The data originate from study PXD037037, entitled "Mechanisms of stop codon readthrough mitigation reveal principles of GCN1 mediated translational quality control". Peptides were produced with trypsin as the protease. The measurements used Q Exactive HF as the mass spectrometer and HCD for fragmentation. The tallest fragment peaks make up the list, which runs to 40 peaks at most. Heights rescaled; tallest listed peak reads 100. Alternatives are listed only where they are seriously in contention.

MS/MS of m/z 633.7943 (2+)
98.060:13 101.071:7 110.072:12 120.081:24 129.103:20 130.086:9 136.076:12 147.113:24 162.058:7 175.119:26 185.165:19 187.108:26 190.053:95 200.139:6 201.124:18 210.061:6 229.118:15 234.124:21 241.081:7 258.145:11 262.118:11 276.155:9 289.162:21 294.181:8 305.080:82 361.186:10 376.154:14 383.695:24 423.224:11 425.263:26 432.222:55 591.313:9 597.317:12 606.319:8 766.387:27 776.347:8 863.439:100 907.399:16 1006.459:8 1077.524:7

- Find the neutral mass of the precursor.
  1265.574 Da, the result of (m/z minus 1.00728) times 2.

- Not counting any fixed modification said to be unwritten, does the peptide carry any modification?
  The answer is yes: acetylation on the N-terminus and oxidation on M1.

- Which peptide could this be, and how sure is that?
  [Acetyl]-M[Oxidation]DVPPEDHLR
Confidence: very high, 99%

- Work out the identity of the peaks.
  Imm-H at 110.072 | a1 at 162.058 | y1 at 175.119 | b1 at 190.053 | b2-CH4SO at 241.081 | int VPP at 294.181 | b2 at 305.080 | a3 at 376.154 | y6++ at 383.695 | int VPPE at 423.224 | y3 at 425.263 | y7++ at 432.222 | y6 at 766.387 | y7 at 863.439 | y9 at 1077.524

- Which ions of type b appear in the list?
  b1 and b2.